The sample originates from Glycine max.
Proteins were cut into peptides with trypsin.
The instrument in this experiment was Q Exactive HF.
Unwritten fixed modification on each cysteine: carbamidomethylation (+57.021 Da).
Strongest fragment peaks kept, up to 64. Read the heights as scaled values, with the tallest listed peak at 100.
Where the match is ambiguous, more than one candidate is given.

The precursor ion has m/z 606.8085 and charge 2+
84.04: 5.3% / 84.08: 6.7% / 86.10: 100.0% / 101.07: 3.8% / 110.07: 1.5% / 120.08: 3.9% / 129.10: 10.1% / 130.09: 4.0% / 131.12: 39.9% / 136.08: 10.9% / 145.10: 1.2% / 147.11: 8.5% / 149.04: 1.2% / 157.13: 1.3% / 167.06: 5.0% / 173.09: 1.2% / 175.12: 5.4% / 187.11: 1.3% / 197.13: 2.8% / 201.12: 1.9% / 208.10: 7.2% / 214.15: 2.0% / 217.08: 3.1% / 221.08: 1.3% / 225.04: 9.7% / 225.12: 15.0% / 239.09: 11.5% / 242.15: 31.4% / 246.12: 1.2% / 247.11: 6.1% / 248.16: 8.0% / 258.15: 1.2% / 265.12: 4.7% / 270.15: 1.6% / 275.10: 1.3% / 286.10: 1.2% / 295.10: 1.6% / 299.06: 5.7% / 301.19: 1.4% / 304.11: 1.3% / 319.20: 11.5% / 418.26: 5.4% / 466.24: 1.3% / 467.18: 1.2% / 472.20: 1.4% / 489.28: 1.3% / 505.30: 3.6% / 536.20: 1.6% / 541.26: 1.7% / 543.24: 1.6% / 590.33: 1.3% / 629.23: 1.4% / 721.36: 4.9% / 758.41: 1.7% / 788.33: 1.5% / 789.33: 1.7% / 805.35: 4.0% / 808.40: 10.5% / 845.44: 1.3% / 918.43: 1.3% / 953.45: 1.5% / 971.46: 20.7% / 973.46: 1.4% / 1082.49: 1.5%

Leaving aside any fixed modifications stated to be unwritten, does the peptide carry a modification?
None.

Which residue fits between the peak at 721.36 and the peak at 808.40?
A difference of 87.04 is observed; it matches serine (S), residue mass 87.03.

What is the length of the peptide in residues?
Number of residues: 11.

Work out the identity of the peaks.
{"147.11": "y1 +K", "248.16": "y2 +T", "319.20": "y3 +A", "418.26": "y4 +V", "505.30": "y5 +S", "721.36": "y7 +DT", "808.40": "y8 +S", "971.46": "y9 +Y", "242.15": "b2 +LQ", "129.10": "y1-H2O", "130.09": "y1-NH3", "301.19": "y3-H2O", "953.45": "y9-H2O", "1082.49": "y10-NH3", "541.26": "y10-H2O^2", "225.12": "b2-NH3", "214.15": "a2", "145.10": "internal AT-CO", "173.09": "internal AT", "187.11": "internal SV", "217.08": "internal DT", "258.15": "internal SVA", "286.10": "internal SDT-H2O", "304.11": "internal SDT", "467.18": "internal YSDT", "84.04": "immonium Q-NH3", "84.08": "immonium K-NH3", "86.10": "immonium L/I", "101.07": "immonium Q", "136.08": "immonium Y"}

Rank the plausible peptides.
  LQYSDTSVATK 0.99

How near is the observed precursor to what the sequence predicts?
The theoretical value, m/z 606.8090, yields a relative error of -0.8 ppm.

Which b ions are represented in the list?
b2.

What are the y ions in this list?
y1, y2, y3, y4, y5, y7, y8 and y9.

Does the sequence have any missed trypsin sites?
Missed cleavages: none.